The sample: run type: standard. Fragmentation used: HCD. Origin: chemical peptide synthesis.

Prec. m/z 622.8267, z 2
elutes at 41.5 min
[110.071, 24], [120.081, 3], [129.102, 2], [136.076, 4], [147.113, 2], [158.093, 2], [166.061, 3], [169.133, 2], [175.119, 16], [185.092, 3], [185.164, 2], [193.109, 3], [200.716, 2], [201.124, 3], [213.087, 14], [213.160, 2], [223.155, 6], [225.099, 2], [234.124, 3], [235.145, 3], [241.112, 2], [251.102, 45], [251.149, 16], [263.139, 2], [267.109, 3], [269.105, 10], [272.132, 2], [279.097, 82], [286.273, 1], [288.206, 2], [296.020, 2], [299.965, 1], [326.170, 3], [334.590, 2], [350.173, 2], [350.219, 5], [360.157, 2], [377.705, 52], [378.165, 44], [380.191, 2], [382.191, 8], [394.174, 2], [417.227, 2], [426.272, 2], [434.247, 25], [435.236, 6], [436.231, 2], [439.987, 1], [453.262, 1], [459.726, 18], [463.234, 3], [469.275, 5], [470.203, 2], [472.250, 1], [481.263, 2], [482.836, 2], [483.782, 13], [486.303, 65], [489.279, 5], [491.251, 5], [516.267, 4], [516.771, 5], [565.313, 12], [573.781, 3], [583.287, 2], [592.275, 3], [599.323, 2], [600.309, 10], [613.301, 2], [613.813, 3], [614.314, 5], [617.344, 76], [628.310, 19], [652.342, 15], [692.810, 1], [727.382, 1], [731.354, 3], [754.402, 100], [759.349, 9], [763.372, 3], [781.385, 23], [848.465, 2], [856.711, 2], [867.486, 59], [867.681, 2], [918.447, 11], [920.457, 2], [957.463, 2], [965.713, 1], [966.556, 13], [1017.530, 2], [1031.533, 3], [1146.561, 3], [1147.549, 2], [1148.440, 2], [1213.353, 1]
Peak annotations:
ion	m/z
y(1)	175.119
y(2)	288.206
y(4)	486.303
y(5)	617.344
y(6)	754.402
y(6) 2+	377.705
y(7)	867.486
y(7) 2+	434.247
y(8)	966.556
y(8) 2+	483.782
y(9) 2+	565.313
b(2)	279.097
b(3)	378.165
b(4)	491.251
b(5)	628.310
b(6)	759.349
y(1)-NH3	158.093
y(4)-NH3	469.275
b(3)-H2O	360.157
a(2)	251.102
a(3)	350.173
a(6)	731.354
precursor-NH3 2+	614.314
internal VL-CO	185.164
internal VL	213.160
internal LH-CO	223.155
internal YV-CO	235.145
internal HM-CO	241.112
internal LH	251.149
internal YV	263.139
internal HM	269.105
internal VLH	350.219
internal LHM	382.191
Imm-H	110.071
Imm-Y	136.076
Leading candidate: DYVLHMPTLR (almost certain, 99%)
Mods: none; Theoretical neutral mass: 1243.6383 Da; Error: +0.4 ppm; Matched intensity: 77%; Bonds covered: 8 of 9; Precursor neutral mass: 1243.639 Da; Order not fixed by the main ion series: P7-T8